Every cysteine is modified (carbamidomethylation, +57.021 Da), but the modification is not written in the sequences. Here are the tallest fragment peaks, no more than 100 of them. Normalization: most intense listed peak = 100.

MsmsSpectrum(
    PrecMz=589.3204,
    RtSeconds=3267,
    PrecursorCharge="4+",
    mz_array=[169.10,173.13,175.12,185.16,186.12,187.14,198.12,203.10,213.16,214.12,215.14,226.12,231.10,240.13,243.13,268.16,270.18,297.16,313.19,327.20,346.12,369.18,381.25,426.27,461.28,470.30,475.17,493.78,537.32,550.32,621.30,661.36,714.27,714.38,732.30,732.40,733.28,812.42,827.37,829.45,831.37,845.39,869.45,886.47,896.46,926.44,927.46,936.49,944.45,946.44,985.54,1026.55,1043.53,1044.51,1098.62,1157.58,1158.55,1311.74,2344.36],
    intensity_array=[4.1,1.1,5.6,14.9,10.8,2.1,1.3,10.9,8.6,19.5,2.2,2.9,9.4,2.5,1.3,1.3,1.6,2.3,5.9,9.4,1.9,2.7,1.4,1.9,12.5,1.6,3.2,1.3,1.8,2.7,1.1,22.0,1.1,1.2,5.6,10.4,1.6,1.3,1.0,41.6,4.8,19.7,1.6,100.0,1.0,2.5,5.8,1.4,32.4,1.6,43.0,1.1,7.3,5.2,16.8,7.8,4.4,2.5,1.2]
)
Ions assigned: 175.12 [y1 +R] | 461.28 [y4 +GTK] | 661.36 [y6 +AE] | 732.40 [y7 +A] | 829.45 [y8 +P] | 886.47 [y9 +G] | 985.54 [y10 +V] | 1098.62 [y11 +L] | 1311.74 [y13 +NV] | 231.10 [b2 +TE] | 346.12 [b3 +D] | 475.17 [b4 +E] | 732.30 [b6 +KE] | 845.39 [b7 +I] | 944.45 [b8 +V] | 1043.53 [b9 +V] | 714.38 [y7-H2O] | 812.42 [y8-NH3] | 869.45 [y9-NH3] | 827.37 [b7-H2O] | 926.44 [b8-H2O] | 203.10 [a2] | 169.10 [internal PA] | 185.16 [internal IV-CO] | 186.12 [internal VN-CO] | 213.16 [internal IV] | 214.12 [internal VN] | 215.14 [internal EI-CO] | 226.12 [internal GPA] | 240.13 [internal PAA] | 243.13 [internal EI] | 270.18 [internal LVG] | 297.16 [internal GPAA] | 313.19 [internal VVN] | 327.20 [internal NVL] | 369.18 [internal PAAE] | 426.27 [internal IVVN] | 470.30 [internal KEIV]
Peptide candidates: {"TEDEKEIVVNVLVGPAAEGTKR": "high"}
PTMs: none | Calculated mass: 2353.2489 Da | Precursor mass error: +1.5 ppm | Explained intensity: 90% | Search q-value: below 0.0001 | Protein: Uncharacterized protein (SMACR_02123, A0A8S8ZW68) | Location: 116-137 | Order not fixed by the main ion series: T1-E2, K5-E6, N10-V11, A17-E18, G19-K21

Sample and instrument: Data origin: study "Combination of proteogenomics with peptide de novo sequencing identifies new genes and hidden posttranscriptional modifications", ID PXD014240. Origin (species): Sordaria macrospora. Sample details: strain: R19027 (wild type); genotype: wild type; genome: PRJNA391581; material: mycelium; time: 7 days; medium: BMM liquid medium; method: trypsin digestion, pH 8. Digested with trypsin.